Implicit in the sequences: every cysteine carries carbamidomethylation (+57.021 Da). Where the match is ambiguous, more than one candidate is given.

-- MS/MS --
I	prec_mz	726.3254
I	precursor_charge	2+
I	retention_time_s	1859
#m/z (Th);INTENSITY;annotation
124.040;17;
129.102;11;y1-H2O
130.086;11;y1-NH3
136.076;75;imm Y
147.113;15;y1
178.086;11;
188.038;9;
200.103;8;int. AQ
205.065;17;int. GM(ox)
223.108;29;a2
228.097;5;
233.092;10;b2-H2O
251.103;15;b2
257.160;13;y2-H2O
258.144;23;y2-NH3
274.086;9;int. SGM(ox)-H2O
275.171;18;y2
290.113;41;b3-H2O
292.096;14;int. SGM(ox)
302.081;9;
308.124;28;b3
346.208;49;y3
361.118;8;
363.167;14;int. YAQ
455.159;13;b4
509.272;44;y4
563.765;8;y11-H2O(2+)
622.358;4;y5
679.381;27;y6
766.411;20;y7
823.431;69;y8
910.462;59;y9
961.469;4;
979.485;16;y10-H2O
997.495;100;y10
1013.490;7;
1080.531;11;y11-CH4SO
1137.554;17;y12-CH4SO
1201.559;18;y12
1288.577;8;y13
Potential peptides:
#1 YSGM(ox)SSGSGLYAQK | 99%
Modified residues: oxidation on M4
Molecular formula: C61H94N16O23S
Theoretical neutral mass: 1450.6398 Da
Precursor mass error: -2.5 ppm
Source protein: Serpin B13 (SERPINB13, Q9UIV8)
Protein positions: 316-329
Observed mass: 1450.636 Da

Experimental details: Derived from Homo sapiens. How were the ions fragmented? By HCD.